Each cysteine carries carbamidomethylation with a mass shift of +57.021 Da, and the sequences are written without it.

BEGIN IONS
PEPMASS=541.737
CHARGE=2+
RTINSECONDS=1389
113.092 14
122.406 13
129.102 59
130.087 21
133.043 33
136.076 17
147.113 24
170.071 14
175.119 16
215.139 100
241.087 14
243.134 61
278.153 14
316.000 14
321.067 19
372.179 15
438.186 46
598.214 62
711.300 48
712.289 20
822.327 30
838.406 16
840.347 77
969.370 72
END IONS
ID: IEELCCMK (confidence 0.99)
Modified residues: only the fixed ones; Calculated mass: 1081.4606 Da; Bonds covered: 7 of 7; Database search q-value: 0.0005
Explained peaks: 129.102 y1-18, 130.087 y1-17, 133.043 immonium C(cam), 147.113 y1, 215.139 a2, 243.134 b2, 278.153 y2, 321.067 internal-CC, 372.179 b3, 438.186 y3, 598.214 y4, 711.300 y5, 822.327 y6-18, 840.347 y6, 969.370 y7

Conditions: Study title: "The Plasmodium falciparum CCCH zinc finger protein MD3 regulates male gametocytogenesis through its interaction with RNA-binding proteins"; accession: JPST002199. Experimental condition: organism: Plasmodium falciparum. The protein sample was treated with trypsin for digestion. These are HCD spectra.